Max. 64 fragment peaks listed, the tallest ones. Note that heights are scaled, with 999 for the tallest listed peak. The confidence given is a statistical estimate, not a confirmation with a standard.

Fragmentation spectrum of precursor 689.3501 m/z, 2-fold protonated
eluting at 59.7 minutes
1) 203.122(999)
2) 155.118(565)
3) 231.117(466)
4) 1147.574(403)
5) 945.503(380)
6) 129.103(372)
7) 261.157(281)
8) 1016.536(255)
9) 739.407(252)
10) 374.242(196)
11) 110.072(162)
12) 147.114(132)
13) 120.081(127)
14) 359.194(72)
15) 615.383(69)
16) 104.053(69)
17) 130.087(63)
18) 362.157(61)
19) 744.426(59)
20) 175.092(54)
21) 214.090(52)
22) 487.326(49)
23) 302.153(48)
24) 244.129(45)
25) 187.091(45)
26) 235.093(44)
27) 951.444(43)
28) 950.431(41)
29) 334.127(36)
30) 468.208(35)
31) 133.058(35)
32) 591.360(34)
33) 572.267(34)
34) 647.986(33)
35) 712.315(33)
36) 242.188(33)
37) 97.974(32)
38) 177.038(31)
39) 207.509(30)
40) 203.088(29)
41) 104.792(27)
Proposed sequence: VMMASNEQIINK
How sure: 99%
Error: +4.7 ppm | Matched intensity: 68% | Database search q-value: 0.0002 | Measured neutral mass: 1376.686 Da | Order not fixed by the main ion series: V1-M2, S5-N6
Marked peaks:
m/z 104.053: Imm-M
m/z 129.103: y1-H2O
m/z 130.087: y1-NH3
m/z 147.114: y1
m/z 203.122: a2
m/z 231.117: b2
m/z 244.129: y2-NH3
m/z 261.157: y2
m/z 334.127: int MMA
m/z 362.157: b3
m/z 374.242: y3
m/z 487.326: y4
m/z 615.383: y5
m/z 744.426: y6
m/z 945.503: y8
m/z 1016.536: y9
m/z 1147.574: y10

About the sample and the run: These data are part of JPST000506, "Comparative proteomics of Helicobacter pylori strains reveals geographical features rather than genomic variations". Digestion enzyme: trypsin.